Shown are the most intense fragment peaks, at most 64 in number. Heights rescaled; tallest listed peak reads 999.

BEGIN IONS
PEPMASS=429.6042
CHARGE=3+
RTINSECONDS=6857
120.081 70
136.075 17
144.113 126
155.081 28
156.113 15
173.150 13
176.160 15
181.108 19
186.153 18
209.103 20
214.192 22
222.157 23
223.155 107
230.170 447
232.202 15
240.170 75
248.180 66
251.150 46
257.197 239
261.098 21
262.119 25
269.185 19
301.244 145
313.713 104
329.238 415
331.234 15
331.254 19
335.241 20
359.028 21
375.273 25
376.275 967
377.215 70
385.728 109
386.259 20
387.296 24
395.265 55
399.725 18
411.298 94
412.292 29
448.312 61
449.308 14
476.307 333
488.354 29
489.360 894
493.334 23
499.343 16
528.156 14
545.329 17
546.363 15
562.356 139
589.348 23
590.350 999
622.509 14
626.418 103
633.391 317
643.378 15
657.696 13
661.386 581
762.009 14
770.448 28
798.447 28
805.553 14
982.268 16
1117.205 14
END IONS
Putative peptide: [+229.1629]-VFNAHIK[+229.1629] [99%]
PTMs: a TMT 6/10/11-plex tag on the N-terminus and a TMT 6/10/11-plex tag on K7; Calculated monoisotopic mass: 1285.7912 Da; Matched intensity: 80%; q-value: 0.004; Taxon: Homo sapiens; Specificity: one end was not made by the enzyme
Annotation: 120.081 = immonium F | 181.108 = int(AH-CO) | 209.103 = int(AH) | 223.155 = int(HI-CO) | 230.170 = intact tag | 251.150 = int(HI) | 262.119 = int(FN) | 301.244 = a1 | 313.713 = y3^2 | 329.238 = b1 | 376.275 = y1 | 399.725 = b5^2 | 448.312 = a2 | 476.307 = b2 | 489.360 = y2 | 562.356 = a3 | 590.350 = b3 | 626.418 = y3 | 633.391 = a4 | 643.378 = b4-H2O | 661.386 = b4 | 770.448 = a5 | 798.447 = b5

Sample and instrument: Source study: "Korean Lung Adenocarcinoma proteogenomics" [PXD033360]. Origin (species): Homo sapiens. Sample conditions: material: lung tissue; clinical group: never-smoker lung adenocarcinoma without EGFR or ALK alteration; extract: tryptic peptides, high-pH reversed-phase fraction, global proteome; fraction: 24. Proteins were cut into peptides with trypsin. MS/MS on Q Exactive, fragmentation by HCD.